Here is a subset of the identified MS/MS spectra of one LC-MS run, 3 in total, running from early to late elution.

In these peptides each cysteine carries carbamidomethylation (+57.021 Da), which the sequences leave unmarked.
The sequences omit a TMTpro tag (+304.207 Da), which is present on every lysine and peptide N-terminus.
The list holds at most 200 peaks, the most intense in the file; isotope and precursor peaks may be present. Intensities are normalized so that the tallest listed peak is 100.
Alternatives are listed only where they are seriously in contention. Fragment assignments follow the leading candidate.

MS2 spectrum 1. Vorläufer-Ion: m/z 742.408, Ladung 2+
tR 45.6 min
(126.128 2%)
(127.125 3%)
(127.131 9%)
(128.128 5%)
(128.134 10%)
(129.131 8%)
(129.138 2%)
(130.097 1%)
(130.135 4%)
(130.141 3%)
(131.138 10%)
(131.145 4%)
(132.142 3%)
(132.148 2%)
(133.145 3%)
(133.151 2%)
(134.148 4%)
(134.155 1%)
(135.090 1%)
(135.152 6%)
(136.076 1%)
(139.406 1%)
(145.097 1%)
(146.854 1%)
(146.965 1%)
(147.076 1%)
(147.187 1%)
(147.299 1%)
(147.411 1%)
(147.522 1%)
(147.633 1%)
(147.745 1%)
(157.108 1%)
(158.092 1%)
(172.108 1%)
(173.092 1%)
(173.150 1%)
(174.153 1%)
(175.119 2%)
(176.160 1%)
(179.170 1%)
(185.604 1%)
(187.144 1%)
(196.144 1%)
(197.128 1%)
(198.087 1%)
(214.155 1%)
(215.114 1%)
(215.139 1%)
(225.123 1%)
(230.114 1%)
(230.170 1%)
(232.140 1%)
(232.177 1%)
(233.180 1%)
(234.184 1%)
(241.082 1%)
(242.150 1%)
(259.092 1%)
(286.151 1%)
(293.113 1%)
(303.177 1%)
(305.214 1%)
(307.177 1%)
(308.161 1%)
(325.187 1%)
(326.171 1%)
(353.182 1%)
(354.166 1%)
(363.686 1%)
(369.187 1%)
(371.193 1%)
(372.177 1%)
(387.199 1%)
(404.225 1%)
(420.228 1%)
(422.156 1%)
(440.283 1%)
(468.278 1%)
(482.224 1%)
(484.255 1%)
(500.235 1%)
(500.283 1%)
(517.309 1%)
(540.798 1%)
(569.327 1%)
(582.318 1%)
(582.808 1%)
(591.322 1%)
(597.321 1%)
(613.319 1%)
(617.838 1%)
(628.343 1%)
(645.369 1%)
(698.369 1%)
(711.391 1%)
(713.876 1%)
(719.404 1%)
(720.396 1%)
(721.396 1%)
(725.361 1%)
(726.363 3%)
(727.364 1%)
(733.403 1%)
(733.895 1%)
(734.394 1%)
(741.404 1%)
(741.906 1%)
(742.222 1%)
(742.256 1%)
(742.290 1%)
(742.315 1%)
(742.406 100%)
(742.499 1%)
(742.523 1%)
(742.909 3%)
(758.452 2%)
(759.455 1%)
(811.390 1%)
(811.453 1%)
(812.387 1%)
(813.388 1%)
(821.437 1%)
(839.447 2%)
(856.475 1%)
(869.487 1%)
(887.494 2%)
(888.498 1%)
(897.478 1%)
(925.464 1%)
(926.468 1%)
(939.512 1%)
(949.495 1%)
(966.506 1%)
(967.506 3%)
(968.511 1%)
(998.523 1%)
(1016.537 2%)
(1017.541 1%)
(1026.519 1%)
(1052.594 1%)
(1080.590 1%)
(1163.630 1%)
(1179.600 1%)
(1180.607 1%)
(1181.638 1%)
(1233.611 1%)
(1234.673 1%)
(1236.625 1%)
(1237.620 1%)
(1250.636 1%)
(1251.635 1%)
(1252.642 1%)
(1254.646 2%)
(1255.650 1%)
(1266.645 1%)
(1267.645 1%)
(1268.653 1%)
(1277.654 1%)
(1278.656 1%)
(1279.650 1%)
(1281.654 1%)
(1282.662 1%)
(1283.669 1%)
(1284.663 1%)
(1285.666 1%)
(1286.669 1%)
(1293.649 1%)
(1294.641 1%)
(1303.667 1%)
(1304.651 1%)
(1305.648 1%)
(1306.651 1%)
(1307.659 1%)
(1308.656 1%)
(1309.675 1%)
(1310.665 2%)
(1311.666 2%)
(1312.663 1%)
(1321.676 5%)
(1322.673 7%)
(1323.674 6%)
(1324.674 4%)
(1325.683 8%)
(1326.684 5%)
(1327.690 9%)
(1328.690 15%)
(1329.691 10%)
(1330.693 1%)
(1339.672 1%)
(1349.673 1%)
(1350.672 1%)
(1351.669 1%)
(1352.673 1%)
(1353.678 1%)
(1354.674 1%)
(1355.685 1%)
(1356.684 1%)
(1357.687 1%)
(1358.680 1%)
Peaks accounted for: y1 +R at 175.119, y2 +G at 232.140, y3 +A at 303.177, y4 +T at 404.225, y5 +I at 517.309, y6 +Q at 645.369, y7 +L at 758.452, y8 +E at 887.494, y9 +E at 1016.537, b1 +Y at 468.278, b2 +E at 597.321, b3 +E at 726.363, b4 +L at 839.447, b5 +Q at 967.506, b6 +I at 1080.590, b7 +T at 1181.638, y1-18 at 157.108, y1-17 at 158.092, y2-17 at 215.114, y3-17 at 286.151, y4-17 at 387.199, y5-17 at 500.283, y6-17 at 628.343, y8-18 at 869.487, y9-18 at 998.523, b4-18 at 821.437, b5-18 at 949.495, b7-18 at 1163.630, b8-18 at 1234.673, a1 at 440.283, a2 at 569.327, a3 at 698.369, a4 at 811.453, a5 at 939.512, a6 at 1052.594, precursor-18^2 at 733.403, precursor-17^2 at 733.895, precursor^2 at 742.406, internal TAG at 230.114, internal ELQ-18 at 353.182, internal EEL-18 at 354.166, internal ELQ at 371.193, internal EEL at 372.177, internal EELQ at 500.235, imm Y at 136.076, whole tag at 305.214, tag reporter at 126.128, tag reporter at 127.125, tag reporter at 127.131, tag reporter at 128.128, tag reporter at 128.134, tag reporter at 129.131, tag reporter at 129.138, tag reporter at 130.135, tag reporter at 130.141, tag reporter at 131.138, tag reporter at 131.145, tag reporter at 132.142, tag reporter at 132.148, tag reporter at 133.145, tag reporter at 133.151, tag reporter at 134.148, tag reporter at 134.155, tag reporter at 135.152, b3 iso1 at 727.364, precursor-17^2 iso1 at 734.394, precursor^2 iso1 at 742.909, y7 iso1 at 759.455, y8 iso1 at 888.498, b5 iso1 at 968.511, y9 iso1 at 1017.541
Matches:
#1 YEELQITAGR - 0.99

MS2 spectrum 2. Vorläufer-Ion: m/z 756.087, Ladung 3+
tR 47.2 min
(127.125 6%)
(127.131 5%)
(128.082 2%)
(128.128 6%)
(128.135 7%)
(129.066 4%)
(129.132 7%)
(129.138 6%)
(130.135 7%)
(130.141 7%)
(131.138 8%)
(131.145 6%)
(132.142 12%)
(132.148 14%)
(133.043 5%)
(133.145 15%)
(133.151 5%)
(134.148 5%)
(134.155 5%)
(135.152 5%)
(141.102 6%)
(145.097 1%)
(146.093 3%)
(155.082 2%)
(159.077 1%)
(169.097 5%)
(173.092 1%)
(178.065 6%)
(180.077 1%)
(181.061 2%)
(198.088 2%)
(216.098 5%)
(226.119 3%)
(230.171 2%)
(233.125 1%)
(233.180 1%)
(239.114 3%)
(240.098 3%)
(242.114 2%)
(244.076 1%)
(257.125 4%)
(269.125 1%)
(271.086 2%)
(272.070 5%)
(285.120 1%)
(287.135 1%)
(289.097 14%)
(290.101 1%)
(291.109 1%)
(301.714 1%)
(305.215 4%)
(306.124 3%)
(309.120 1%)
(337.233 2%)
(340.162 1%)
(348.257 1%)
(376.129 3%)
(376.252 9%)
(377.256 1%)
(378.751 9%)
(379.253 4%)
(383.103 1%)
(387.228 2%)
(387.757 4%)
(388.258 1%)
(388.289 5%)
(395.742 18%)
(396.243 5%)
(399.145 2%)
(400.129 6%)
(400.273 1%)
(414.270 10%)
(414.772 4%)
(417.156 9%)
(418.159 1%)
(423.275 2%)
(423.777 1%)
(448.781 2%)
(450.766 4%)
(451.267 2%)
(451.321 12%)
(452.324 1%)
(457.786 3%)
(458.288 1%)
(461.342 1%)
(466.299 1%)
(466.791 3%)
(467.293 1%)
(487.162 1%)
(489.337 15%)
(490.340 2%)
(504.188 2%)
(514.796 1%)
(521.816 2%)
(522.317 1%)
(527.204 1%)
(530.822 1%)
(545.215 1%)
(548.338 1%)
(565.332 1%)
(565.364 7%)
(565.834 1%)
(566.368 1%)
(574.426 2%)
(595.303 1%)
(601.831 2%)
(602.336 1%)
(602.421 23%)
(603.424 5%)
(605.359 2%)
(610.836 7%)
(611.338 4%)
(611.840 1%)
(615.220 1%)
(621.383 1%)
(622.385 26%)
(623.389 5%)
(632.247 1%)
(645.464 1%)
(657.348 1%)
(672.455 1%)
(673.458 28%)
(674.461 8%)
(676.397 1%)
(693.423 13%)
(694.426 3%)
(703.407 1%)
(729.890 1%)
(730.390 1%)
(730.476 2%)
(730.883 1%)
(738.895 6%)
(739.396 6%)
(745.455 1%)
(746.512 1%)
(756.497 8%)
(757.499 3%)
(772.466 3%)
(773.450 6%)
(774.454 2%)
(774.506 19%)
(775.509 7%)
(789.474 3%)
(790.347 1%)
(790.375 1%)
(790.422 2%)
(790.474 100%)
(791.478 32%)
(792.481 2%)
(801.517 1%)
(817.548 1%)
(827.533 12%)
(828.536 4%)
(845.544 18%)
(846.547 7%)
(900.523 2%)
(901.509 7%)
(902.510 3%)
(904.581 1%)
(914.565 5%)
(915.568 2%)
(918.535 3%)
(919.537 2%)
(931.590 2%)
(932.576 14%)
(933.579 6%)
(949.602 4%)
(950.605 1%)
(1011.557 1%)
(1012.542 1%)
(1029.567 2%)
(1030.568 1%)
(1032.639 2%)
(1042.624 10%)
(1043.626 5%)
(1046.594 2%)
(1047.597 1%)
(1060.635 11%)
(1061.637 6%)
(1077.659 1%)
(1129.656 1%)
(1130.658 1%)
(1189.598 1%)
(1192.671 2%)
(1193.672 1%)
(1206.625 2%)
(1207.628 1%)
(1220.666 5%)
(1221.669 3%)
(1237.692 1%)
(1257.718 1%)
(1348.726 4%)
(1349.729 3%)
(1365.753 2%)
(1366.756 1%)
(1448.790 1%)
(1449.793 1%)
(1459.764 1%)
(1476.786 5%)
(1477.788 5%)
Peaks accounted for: y1 +K at 451.321, y2 +N at 565.364, y3 +G at 622.385, y4 +A at 693.423, y5 +P at 790.474, y5^2 at 395.742, y6 +Q at 918.535, y7 +Q at 1046.594, y8 +C at 1206.625, b1 +A at 376.252, b2 +L at 489.337, b3 +L at 602.421, b4 +A at 673.458, b5 +T at 774.506, b6 +A at 845.544, b7 +S at 932.576, b8 +Q at 1060.635, b9 +C at 1220.666, b10 +Q at 1348.726, b11 +Q at 1476.786, y2-17 at 548.338, y3-17 at 605.359, y4-17 at 676.397, y5-17 at 773.450, y5-17^2 at 387.228, y6-17 at 901.509, y7-17 at 1029.567, y8-17 at 1189.598, y8-17^2 at 595.303, b6-18 at 827.533, b7-18 at 914.565, b8-18 at 1042.624, b11-17 at 1459.764, a1 at 348.257, a2 at 461.342, a3 at 574.426, a4 at 645.464, a5 at 746.512, a6 at 817.548, a7 at 904.581, a8 at 1032.639, a9 at 1192.671, a11 at 1448.790, internal AG at 129.066, internal PA-28 at 141.102, internal AT-28 at 145.097, internal AT-18 at 155.082, internal AS at 159.077, internal PA at 169.097, internal AT at 173.092, internal SQ-18 at 198.088, internal SQ at 216.098, internal QP at 226.119, internal QQ at 257.125, internal ASQ-18 at 269.125, internal ASQ at 287.135, internal QC at 289.097, internal PAGN at 340.162, internal SQC at 376.129, internal QCQ at 417.156, internal SQCQ at 504.188, internal QCQQ at 545.215, imm C(cam) at 133.043, whole tag at 305.215, tag reporter at 127.125, tag reporter at 127.131, tag reporter at 128.128, tag reporter at 128.135, tag reporter at 129.132, tag reporter at 129.138, tag reporter at 130.135, tag reporter at 130.141, tag reporter at 131.138, tag reporter at 131.145, tag reporter at 132.142, tag reporter at 132.148, tag reporter at 133.145, tag reporter at 133.151, tag reporter at 134.148, tag reporter at 134.155, tag reporter at 135.152, internal QC iso1 at 290.101, b1 iso1 at 377.256, y5^2 iso1 at 396.243, internal QCQ iso1 at 418.159, y1 iso1 at 452.324, b2 iso1 at 490.340, y2 iso1 at 566.368, b3 iso1 at 603.424, y3 iso1 at 623.389, b4 iso1 at 674.461, y4 iso1 at 694.426, y5-17 iso1 at 774.454, b5 iso1 at 775.509, y5 iso1 at 791.478, y5 iso2 at 792.481, b6-18 iso1 at 828.536, b6 iso1 at 846.547, y6-17 iso1 at 902.510, b7-18 iso1 at 915.568, y6 iso1 at 919.537, b7 iso1 at 933.579, y7-17 iso1 at 1030.568, b8-18 iso1 at 1043.626, y7 iso1 at 1047.597, b8 iso1 at 1061.637, a9 iso1 at 1193.672, y8 iso1 at 1207.628, b9 iso1 at 1221.669, b10 iso1 at 1349.729, a11 iso1 at 1449.793, b11 iso1 at 1477.788
Matches:
#1 ALLATASQCQQPAGNK - 0.99

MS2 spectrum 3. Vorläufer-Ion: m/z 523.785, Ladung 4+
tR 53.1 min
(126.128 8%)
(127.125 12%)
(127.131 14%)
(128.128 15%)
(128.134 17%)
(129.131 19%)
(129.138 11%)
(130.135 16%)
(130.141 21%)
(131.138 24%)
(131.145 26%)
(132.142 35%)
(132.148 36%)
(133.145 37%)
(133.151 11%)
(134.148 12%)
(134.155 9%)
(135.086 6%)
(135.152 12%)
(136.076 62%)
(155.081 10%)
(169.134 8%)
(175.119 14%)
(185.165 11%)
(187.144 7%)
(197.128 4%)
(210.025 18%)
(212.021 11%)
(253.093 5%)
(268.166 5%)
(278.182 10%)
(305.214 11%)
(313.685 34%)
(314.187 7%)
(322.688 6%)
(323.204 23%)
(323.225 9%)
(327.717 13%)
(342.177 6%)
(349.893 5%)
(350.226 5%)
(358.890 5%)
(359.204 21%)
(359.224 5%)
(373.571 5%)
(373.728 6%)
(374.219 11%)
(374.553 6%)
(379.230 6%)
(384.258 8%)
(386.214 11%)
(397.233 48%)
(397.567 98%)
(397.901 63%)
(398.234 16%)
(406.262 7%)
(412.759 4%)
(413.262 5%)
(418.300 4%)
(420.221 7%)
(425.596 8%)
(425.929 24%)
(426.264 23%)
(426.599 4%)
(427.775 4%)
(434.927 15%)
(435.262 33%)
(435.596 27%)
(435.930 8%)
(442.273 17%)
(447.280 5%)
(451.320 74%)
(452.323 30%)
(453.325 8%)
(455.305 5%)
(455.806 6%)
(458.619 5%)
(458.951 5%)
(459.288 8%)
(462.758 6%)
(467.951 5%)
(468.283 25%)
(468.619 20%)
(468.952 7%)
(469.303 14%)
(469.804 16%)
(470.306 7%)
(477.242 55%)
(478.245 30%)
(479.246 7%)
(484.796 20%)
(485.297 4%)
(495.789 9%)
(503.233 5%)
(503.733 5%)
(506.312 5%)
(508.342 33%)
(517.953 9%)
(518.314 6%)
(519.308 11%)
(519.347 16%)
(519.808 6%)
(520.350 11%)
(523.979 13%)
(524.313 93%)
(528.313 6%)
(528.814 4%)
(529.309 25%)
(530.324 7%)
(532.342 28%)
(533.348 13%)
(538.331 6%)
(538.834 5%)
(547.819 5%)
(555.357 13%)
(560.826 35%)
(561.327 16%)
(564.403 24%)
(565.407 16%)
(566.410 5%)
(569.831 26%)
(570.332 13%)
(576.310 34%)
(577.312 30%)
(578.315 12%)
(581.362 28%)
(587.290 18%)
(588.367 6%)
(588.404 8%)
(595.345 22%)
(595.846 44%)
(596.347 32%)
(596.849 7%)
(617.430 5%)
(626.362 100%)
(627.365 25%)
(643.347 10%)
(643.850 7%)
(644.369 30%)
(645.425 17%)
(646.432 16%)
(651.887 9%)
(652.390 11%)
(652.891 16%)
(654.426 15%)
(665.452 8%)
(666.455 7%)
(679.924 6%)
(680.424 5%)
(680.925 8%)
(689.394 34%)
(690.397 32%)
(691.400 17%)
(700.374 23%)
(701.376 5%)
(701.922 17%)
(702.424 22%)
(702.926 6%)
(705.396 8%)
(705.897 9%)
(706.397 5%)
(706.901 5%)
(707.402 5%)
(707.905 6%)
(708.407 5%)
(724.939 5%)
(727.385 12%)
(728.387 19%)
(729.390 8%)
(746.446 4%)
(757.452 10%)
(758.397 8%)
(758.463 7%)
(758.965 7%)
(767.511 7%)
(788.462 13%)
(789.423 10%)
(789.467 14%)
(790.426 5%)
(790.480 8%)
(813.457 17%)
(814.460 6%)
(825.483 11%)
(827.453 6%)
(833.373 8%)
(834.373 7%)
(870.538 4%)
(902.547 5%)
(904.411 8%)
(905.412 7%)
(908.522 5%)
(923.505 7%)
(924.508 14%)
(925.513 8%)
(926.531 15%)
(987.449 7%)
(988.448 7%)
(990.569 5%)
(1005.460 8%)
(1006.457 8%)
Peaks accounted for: y1 +R at 175.119, y3 +PS at 359.204, y5 +GL at 529.309, y6 +P at 626.362, y6^2 at 313.685, y7 +Y at 789.423, b1 +H at 442.273, b2 +I at 555.357, b2^2 at 278.182, b3 +V at 654.426, b3^2 at 327.717, b4 +L at 767.511, b4^2 at 384.258, b5^2 +S at 427.775, b7^2 +GG at 484.796, b8^2 +S at 528.313, y3-17 at 342.177, y7-18^2 at 386.214, b6-18^2 at 447.280, b8-18^2 at 519.308, b9-18^2 at 569.831, b10-18^2 at 643.347, internal PGL at 268.166, imm Y at 136.076, whole tag at 305.214, tag reporter at 126.128, tag reporter at 127.125, tag reporter at 127.131, tag reporter at 128.128, tag reporter at 128.134, tag reporter at 129.131, tag reporter at 129.138, tag reporter at 130.135, tag reporter at 130.141, tag reporter at 131.138, tag reporter at 131.145, tag reporter at 132.142, tag reporter at 132.148, tag reporter at 133.145, tag reporter at 133.151, tag reporter at 134.148, tag reporter at 134.155, tag reporter at 135.152, y6^2 iso1 at 314.187, b7^2 iso1 at 485.297, b8-18^2 iso1 at 519.808, b8^2 iso1 at 528.814, b9-18^2 iso1 at 570.332, y6 iso1 at 627.365, b10-18^2 iso1 at 643.850, y7 iso1 at 790.426
Matches:
#1 HIVLSGGSTM(+15.99)YPGLPSR - 0.99

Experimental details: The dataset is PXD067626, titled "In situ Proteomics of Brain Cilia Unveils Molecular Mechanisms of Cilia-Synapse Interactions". The sample under study is from Mus musculus. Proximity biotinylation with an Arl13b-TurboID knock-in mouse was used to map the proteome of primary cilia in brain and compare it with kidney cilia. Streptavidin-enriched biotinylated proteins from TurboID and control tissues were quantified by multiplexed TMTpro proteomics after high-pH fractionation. Conditions of this sample: extract: streptavidin-enriched biotinylated proteins; fraction: fraction 10. Digestion of the proteins employed trypsin. Spectra were acquired by HCD fragmentation.